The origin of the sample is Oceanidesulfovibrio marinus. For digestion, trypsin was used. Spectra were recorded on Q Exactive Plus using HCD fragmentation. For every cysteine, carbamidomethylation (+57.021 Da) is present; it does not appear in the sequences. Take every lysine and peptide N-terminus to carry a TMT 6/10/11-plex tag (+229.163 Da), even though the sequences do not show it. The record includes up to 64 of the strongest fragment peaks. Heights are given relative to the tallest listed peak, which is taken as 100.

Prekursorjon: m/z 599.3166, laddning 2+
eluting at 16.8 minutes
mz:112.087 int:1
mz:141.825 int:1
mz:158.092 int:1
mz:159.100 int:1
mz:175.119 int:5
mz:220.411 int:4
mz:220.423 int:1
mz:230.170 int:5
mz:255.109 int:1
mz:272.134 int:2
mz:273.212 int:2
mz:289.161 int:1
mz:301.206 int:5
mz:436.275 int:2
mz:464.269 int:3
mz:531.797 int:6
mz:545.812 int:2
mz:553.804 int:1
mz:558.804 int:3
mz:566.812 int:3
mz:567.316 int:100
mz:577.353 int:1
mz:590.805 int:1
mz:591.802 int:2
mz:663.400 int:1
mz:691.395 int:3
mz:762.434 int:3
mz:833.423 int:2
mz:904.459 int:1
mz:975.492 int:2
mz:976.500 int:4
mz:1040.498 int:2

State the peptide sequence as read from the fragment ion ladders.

From precursor m/z 599.3166 and charge 2+, the neutral mass comes to 1196.619 Da.

b ions: N-terminus first, starting mass one proton (1.007):
b1 301.206: +300.199 = A with the terminal +229.16
b2 464.269: +163.063 = Y
b3 577.353: +113.084 = L/I
b4 691.395: +114.042 = N
b5 762.434: +71.039 = A
Last b ion to MH+ minus water: 417.18 = a stretch that the mass alone does not identify

What the steps support is AYLNA[417.18]; they leave the rest open. Leu and Ile weigh the same, so both are written L.

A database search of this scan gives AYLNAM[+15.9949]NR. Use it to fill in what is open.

M[+15.9949]NR accounts for the 417.18 gap (calc. 417.179).
The peptide's calculated mass is 1196.617 Da.

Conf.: firm, 99%
Peak identities:
* 175.119 = y1+
* 289.161 = y2+
* 301.206 = b1+
* 464.269 = b2+
* 577.353 = b3+
* 691.395 = b4+
* 762.434 = b5+
* 158.092 = y1-NH3+
* 272.134 = y2-NH3+
* 833.423 = y7-CH4SO+
* 273.212 = a1+
* 436.275 = a2+
* 663.400 = a4+
* 567.316 = p-CH4SO++
* 590.805 = p-NH3++
* 112.087 = immonium R-NH3
* 230.170 = tag ion